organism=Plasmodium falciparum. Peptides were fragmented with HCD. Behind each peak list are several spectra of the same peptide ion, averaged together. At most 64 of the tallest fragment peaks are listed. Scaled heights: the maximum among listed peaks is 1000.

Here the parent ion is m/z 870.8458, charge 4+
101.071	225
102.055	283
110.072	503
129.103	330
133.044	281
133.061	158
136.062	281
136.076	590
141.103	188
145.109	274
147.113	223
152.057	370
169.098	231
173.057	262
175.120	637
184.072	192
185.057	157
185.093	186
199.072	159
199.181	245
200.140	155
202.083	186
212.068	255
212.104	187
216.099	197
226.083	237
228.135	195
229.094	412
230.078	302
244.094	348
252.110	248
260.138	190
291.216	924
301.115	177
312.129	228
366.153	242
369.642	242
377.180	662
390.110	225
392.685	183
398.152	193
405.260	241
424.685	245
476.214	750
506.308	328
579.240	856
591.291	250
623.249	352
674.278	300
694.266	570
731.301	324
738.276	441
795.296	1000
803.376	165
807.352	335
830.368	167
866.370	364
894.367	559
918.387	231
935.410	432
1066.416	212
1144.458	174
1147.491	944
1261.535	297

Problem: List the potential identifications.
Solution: (itraq4)-DTDM(ox)DGVGDQC(cam)DNC(cam)PLEHNPDQLDSDSDR
Probability correct: 0.99

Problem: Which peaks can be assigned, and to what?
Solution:
101.071: Imm-Q
102.055: Imm-E
110.072: Imm-H
133.044: Imm-C(cam)
145.109: whole tag
173.057: internal-DG
175.120: y1
202.083: internal-DN-CO
212.104: internal-NP
216.099: internal-DQ-CO
230.078: internal-DN
244.094: internal-DQ
252.110: internal-HN
260.138: b1
301.115: internal-GDQ
377.180: y3
390.110: internal-C(cam)DN
476.214: b3
579.240: y5
591.291: internal-PLEHN
623.249: b4
674.278: b5-CH4SO
694.266: y6
731.301: b6-CH4SO
738.276: b5
795.296: b6
807.352: y7
830.368: b7-CH4SO
866.370: a7
894.367: b7
918.387: y8-NH3
935.410: y8
1066.416: b9
1147.491: y10
1261.535: y11

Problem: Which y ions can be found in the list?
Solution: y1, y3, y5, y6, y7, y8, y10 and y11.

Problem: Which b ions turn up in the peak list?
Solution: b1, b3, b4, b5, b6, b7 and b9.